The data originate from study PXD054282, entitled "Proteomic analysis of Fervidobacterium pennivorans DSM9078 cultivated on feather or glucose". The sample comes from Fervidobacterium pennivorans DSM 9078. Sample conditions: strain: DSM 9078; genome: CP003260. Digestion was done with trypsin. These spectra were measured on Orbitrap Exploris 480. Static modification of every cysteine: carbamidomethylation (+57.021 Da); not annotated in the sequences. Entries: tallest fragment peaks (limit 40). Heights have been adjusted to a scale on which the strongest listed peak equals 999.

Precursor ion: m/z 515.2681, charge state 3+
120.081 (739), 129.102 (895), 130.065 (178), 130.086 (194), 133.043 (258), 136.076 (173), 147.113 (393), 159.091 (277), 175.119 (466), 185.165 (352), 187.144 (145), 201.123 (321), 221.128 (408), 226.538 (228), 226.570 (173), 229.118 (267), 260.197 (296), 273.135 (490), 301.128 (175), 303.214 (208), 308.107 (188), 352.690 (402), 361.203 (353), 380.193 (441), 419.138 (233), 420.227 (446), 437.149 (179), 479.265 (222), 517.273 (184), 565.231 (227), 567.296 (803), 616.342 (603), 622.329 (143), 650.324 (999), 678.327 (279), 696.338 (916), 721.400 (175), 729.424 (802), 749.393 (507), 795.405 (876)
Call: IEHVNGVVEFCLK - 99%
Modifications: only the fixed ones | Chemical formula: C69H110N18O20S | Bonds covered: 9 of 12 | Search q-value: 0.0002 | Protein: HD superfamily hydrolase of NAD metabolism (Ferpe_0964, H9UC31) | Location: 23-35 | Protein's organism: Fervidobacterium pennivorans | Residues the ladder does not order: I1-H3, N5-G6
Fragment matches: 147.113 (y1), 260.197 (y2), 420.227 (y3), 567.296 (y4), 696.338 (y5), 795.405 (y6), 380.193 (b3), 479.265 (b4), 650.324 (b6), 749.393 (b7), 129.102 (y1-H2O), 130.086 (y1-NH3), 678.327 (y5-H2O), 622.329 (a6), 721.400 (a7), 201.123 (int. VE-CO), 229.118 (int. VE), 308.107 (int. FC), 419.138 (int. EFC-H2O), 437.149 (int. EFC), 120.081 (imm. F), 133.043 (imm. C(cam))